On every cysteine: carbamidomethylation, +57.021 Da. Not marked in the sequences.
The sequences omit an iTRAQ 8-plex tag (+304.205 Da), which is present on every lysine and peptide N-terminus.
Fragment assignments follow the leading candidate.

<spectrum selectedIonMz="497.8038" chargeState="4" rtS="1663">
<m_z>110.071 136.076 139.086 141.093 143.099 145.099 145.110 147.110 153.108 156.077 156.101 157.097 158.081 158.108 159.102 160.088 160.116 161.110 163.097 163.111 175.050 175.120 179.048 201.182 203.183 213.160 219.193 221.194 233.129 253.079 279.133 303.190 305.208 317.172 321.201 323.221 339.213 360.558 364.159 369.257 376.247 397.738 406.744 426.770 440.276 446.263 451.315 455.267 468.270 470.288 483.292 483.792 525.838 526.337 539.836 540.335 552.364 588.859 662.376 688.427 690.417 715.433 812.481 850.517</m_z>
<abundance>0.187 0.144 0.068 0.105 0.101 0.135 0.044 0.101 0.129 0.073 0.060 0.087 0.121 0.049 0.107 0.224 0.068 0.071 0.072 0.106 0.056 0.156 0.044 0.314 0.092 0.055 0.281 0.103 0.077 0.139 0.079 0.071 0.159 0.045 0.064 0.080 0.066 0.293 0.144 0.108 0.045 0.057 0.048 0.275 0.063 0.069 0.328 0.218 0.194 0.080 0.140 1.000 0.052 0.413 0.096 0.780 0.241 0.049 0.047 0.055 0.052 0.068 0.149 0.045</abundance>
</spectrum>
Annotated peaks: 483.792 is b(3)^2; 540.335 is b(4)^2; 451.315 is y(1); 426.770 is b(2)^2; 552.364 is y(2); 455.267 is y(5)^2; 305.208 is whole tag; 812.481 is y(4); 136.076 is immonium Y; 369.257 is b(1)^2; 446.263 is y(5)-H2O^2; 715.433 is y(3); 397.738 is y(4)-H2O^2; 588.859 is b(5)^2; 406.744 is y(4)^2
Possible identities:
- KDNLPPYTK (prob. 99%)
Modifications: only the fixed ones | Elemental formula: C70[13C]21H150N21[15N]3O24 | Calculated monoisotopic mass: 1987.1870 Da | Share of listed intensity explained: 41% | Cleavages seen: 8 of 8 | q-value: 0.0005 | Measured neutral mass: 1987.186 Da | Stretches of unproven order: none

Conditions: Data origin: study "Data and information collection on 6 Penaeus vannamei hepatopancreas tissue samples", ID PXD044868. The sample originates from Penaeus vannamei. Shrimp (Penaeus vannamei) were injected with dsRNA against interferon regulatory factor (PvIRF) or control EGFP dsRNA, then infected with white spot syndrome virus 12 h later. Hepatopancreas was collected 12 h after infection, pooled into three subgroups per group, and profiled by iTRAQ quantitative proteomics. Sample details: material: hepatopancreas; treatment: white spot syndrome virus infection; time: 12 h post infection. Protease: trypsin. Instrument used: Q Exactive HF.